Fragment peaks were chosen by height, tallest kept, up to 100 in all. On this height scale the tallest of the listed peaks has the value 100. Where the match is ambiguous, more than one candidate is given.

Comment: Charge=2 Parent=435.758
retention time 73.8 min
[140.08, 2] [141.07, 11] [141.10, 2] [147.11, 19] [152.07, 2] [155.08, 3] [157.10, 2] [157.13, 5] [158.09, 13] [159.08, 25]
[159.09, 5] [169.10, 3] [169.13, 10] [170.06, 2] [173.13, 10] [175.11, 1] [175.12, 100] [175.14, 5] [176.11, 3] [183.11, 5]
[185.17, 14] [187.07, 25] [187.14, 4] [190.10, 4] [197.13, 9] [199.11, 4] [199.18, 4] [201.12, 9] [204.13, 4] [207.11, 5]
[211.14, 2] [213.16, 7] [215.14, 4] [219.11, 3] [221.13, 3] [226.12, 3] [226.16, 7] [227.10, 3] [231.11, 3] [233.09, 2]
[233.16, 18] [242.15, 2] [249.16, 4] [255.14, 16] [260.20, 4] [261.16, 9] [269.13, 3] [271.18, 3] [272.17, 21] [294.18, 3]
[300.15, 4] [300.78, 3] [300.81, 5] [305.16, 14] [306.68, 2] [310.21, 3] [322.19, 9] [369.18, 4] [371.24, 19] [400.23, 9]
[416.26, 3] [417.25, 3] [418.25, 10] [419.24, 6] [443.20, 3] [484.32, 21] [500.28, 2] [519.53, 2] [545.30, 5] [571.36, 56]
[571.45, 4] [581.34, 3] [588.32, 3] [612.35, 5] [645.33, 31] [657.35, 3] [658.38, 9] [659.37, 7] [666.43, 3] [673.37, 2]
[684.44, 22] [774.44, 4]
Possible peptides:
1) GELSIVPR: almost certain, 99%
Molecular formula: C38H67N11O12 | Calculated monoisotopic mass: 869.4971 Da | Backbone bonds with an ion: 6 of 7 | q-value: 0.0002 | Observed mass: 869.501 Da | Residues whose order the peaks leave open: G1-E2
Marked peaks: 175.12 = y1, 571.36 = y5, 187.07 = b2, 159.08 = a2, 684.44 = y6, 484.32 = y4, 272.17 = y2, 371.24 = y3, 255.14 = y2-NH3, 185.17 = internal-IV-CO, 158.09 = y1-NH3, 169.13 = internal-VP-CO, 173.13 = internal-LS-CO, 201.12 = internal-LS, 197.13 = internal-VP, 213.16 = internal-IV, 183.11 = internal-LS-H2O, 369.18 = b4-H2O, 300.15 = b3, 666.43 = y6-H2O, 310.21 = internal-IVP

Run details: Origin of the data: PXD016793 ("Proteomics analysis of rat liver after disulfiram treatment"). Sample organism: Rattus norvegicus. Conditions of this sample: strain: Sprague-Dawley; material: liver; treatment: disulfiram; dose: 100 mg/kg body weight; medium: standard diet; time: 12 weeks. Digestion: trypsin. The instrument in this experiment was Q Exactive; ions were fragmented by HCD.